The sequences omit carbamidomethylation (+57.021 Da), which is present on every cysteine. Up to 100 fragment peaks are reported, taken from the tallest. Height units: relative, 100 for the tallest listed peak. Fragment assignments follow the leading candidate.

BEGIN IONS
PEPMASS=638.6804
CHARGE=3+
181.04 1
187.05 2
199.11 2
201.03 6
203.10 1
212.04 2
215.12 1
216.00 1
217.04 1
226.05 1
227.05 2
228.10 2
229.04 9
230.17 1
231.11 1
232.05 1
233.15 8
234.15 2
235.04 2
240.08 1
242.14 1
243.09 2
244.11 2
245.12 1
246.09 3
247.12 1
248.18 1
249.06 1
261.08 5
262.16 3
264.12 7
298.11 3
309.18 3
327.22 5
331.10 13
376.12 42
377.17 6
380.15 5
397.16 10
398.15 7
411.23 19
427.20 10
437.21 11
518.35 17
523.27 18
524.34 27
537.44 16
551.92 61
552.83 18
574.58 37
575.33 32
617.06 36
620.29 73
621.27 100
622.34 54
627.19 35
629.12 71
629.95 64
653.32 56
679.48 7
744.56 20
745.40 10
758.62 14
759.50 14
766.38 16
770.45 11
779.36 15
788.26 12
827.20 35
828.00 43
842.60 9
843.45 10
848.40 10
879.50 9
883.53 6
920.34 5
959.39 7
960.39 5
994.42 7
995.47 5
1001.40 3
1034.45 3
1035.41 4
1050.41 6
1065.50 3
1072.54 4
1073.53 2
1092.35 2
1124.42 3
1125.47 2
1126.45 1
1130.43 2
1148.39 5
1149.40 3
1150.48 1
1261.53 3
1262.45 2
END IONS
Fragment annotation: 233.15 -> a2+, 261.08 -> b2+, 327.22 -> y5++, 380.15 -> b3-H2O+, 518.35 -> b8++, 551.92 -> y13+++, 574.58 -> b9++, 653.32 -> y5+, 766.38 -> y6+, 770.45 -> b6-H2O+, 788.26 -> b6+, 827.20 -> y13++, 879.50 -> y7+, 920.34 -> b7+, 994.42 -> y8+, 995.47 -> y8+ isotope, 1035.41 -> b8+, 1148.39 -> b9+, 1149.40 -> b9+ isotope, 1261.53 -> b10+, 1262.45 -> b10+ isotope
Top candidate: FLHCTEK(+4)DLIPYLEK(+4)
Chance of being right: 0.99
Competing matches: none close
Modifications: a SILAC label on K7 and a SILAC label on K15 | Chemical formula: C88H128[2H]8N20O25S | Intensity explained: 25% | Cleavages seen: 6 of 14 | Protein: U5 small nuclear ribonucleoprotein 200 kDa helicase (SNRNP200, O75643) | Observed mass: 1913.019 Da | Stretches of unproven order: F1-L2, H3-E6, P11-K15

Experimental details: The sample is from Homo sapiens. Recorded for this sample: strain: 293T; material: cell lysate; extract: streptavidin affinity purification. The proteins were cleaved with trypsin. The peptides were measured on LTQ Orbitrap Velos. Fragments were measured at unit resolution, so match them within 0.5 m/z.